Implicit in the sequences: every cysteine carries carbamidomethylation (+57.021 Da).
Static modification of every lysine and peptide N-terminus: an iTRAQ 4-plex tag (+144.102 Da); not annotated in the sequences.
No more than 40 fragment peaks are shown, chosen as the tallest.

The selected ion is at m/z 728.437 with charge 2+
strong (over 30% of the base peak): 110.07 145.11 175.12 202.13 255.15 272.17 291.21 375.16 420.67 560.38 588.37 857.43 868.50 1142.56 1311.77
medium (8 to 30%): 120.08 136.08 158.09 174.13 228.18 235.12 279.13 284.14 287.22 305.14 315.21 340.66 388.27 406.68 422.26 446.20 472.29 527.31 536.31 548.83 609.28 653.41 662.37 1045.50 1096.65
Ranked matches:
  GNKPWISLPR (confidence 0.99)
Modified residues: only the fixed ones; Share of listed intensity explained: 38%; Measured neutral mass: 1454.859 Da; Residues whose order the peaks leave open: N2-K3, P4-I6
Interpreted peaks: 175.12 -> y1; 272.17 -> y2; 472.29 -> y4; 868.50 -> y7; 202.13 -> b1; 588.37 -> b3; 536.31 -> b7^2; 158.09 -> y1-NH3; 255.15 -> y2-NH3; 527.31 -> b7-H2O^2; 174.13 -> a1; 560.38 -> a3; 145.11 -> tag ion

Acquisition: Sample: Mus musculus. Protein digestion was performed with trypsin. Spectra from Q Exactive.